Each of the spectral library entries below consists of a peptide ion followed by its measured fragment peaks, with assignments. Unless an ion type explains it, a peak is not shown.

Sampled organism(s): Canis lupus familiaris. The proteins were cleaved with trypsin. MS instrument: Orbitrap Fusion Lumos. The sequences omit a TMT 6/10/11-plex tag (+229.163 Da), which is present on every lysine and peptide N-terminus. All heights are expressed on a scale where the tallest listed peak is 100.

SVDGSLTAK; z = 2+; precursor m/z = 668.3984
230.171 [100] tag ion
531.299 [94] b(3)
805.500 [84] y(6)
376.277 [57] y(1)
659.395 [56] p-H2O 2+
317.203 [43] b(1)
548.362 [39] y(3)
675.354 [34] b(5)
920.528 [32] y(7)
447.314 [32] y(2)
416.272 [22] b(2)
889.483 [22] b(7)
788.438 [20] b(6)
1019.593 [17] y(8)
661.446 [16] y(4)
289.208 [14] a(1)
388.276 [14] a(2)
960.522 [13] b(8)
588.319 [10] b(4)
647.358 [10] a(5)
760.442 [9] a(6)
748.479 [8] y(5)
871.477 [8] b(7)-H2O
ID confidence: 0.99

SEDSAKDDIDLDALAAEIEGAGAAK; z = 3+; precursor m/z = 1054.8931
1762.877 [100] b(12)
703.430 [68] y(6)
1534.764 [64] b(10)
1306.654 [59] b(8)
230.170 [54] tag ion
1833.916 [51] b(13)
376.276 [43] y(1)
832.472 [42] y(7)
575.371 [39] y(4)
1946.998 [37] b(14)
561.272 [34] b(3)
2018.037 [29] b(15)
1191.628 [27] b(7)
447.314 [23] y(2)
945.555 [22] y(8)
1074.599 [20] y(9)
1216.671 [19] y(11)
646.409 [17] y(5)
2089.080 [14] b(16)
1145.632 [13] y(10)
1400.797 [13] y(13)
1647.853 [11] b(11)
648.304 [10] b(4)
446.245 [9] b(2)
2218.114 [9] b(17)
710.379 [8] b(9) 2+
ID confidence: 0.99

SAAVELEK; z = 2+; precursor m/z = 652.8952
230.170 [100] tag ion
687.388 [65] b(5)
459.277 [58] b(3)
376.276 [56] y(1)
558.345 [45] b(4)
618.403 [41] y(3)
747.446 [41] y(4)
317.203 [35] b(1)
929.515 [35] b(7)
388.240 [34] b(2)
800.472 [27] b(6)
846.515 [26] y(5)
917.552 [25] y(6)
505.319 [24] y(2)
988.589 [22] y(7)
643.892 [18] p-H2O 2+
431.283 [13] a(3)
360.245 [13] a(2)
289.208 [11] a(1)
530.352 [11] a(4)
659.394 [8] a(5)
729.436 [7] y(4)-H2O
901.517 [6] a(7)
370.227 [3] b(2)-H2O
ID confidence: 0.99

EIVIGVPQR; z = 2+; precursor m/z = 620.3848
230.170 [100] tag ion
741.471 [63] b(5)
359.213 [63] b(1)
383.204 [59] y(3)-NH3
175.119 [56] y(1)
571.369 [53] b(3)
472.297 [49] b(2)
331.218 [24] a(1)
400.231 [24] y(3)
684.450 [20] b(4)
444.301 [17] a(2)
840.539 [17] b(6)
768.474 [16] y(7)
556.321 [15] y(5)
881.557 [13] y(8)
158.092 [11] y(1)-NH3
ID confidence: 0.99

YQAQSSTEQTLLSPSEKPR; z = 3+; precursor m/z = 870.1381
230.170 [100] tag ion
1029.590 [82] y(7)
942.557 [64] y(6)
720.389 [53] b(4)
1142.683 [39] y(8)
521.291 [38] b(2)
1124.546 [35] b(8)
393.234 [34] b(1)
592.330 [31] b(3)
807.421 [29] b(5)
1356.813 [27] y(10)
894.455 [23] b(6)
ID confidence: 0.99

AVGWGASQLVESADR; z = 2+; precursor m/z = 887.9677
230.170 [100] tag ion
301.207 [91] b(1)
175.118 [64] y(1)
273.212 [51] a(1)
448.215 [42] y(4)
457.297 [38] b(3)
400.275 [31] b(2)
372.280 [23] a(2)
1375.661 [22] y(13)
700.399 [21] b(5)
986.527 [21] b(8)
615.382 [18] a(4)
1132.558 [17] y(11)
771.435 [16] b(6)
643.376 [16] b(4)
273.119 [15] y(2)-NH3
858.468 [11] b(7)
1474.736 [11] y(14)
789.411 [9] y(7)
158.092 [9] y(1)-NH3
577.259 [9] y(5)
1099.613 [9] b(9)
216.098 [9] internal-SQ
1004.501 [9] y(9)
1198.677 [6] b(10)
840.462 [6] b(7)-H2O
ID confidence: 0.99